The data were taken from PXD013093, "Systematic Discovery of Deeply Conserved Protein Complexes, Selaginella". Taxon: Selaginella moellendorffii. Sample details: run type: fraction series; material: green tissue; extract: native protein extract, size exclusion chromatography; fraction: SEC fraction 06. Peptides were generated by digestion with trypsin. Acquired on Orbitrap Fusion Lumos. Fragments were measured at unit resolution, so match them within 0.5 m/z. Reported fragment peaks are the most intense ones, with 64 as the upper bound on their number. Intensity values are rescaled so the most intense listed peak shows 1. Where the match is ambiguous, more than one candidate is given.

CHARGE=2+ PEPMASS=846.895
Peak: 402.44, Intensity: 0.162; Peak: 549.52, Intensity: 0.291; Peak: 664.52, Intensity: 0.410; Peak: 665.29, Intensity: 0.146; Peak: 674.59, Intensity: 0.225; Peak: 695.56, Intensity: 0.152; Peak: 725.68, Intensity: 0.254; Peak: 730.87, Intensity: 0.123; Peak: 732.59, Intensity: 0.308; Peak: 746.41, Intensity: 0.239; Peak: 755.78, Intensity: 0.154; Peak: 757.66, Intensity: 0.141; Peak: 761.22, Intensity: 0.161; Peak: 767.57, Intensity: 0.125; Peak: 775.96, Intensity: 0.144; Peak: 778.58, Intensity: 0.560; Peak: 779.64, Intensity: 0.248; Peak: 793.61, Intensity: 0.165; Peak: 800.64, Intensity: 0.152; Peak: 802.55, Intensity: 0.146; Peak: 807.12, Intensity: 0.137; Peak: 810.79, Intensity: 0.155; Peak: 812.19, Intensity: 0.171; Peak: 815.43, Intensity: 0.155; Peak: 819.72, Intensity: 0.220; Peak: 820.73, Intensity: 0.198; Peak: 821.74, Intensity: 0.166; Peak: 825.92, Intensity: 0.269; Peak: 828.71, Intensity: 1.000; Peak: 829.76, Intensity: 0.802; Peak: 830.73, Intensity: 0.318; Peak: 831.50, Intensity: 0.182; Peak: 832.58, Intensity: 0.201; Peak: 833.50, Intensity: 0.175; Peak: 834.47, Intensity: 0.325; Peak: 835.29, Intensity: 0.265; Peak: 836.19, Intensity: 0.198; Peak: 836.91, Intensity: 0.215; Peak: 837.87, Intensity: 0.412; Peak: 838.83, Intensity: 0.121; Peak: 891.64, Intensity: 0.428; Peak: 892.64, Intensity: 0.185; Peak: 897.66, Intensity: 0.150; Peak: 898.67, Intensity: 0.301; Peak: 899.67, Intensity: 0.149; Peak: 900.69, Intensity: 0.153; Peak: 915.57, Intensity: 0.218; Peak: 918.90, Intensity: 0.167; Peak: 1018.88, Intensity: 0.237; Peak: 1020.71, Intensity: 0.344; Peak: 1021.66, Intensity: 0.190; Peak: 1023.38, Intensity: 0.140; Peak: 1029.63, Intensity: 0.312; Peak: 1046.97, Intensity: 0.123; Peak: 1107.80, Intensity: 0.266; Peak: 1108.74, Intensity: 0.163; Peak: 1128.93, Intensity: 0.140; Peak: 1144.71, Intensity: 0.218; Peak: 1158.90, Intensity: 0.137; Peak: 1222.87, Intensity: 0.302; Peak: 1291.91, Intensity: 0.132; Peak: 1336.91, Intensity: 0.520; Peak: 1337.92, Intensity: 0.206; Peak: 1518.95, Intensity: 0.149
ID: DGALNDSELNDFQVR (99%)
Mods: none
Elemental formula: C70H109N21O28
Bond coverage: 12 of 14
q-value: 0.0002
Residues whose order the peaks leave open: D1-G2, Q13-V14
Explained peaks:
y_3: 402.44
y_4: 549.52
y_5: 664.52
y_6: 778.58
y_7: 891.64
y_8: 1020.71
y_9: 1107.80
y_10: 1222.87
y_11: 1336.91
y_12++: 725.68
y_13++: 761.22
b_8: 802.55
b_9: 915.57
b_10: 1029.63
b_11: 1144.71
b_14: 1518.95
b_9-H2O: 897.66
precursor-H2O++: 837.87
y_6 13C: 779.64
y_7 13C: 892.64
y_8 13C: 1021.66
y_9 13C: 1108.74
y_11 13C: 1337.92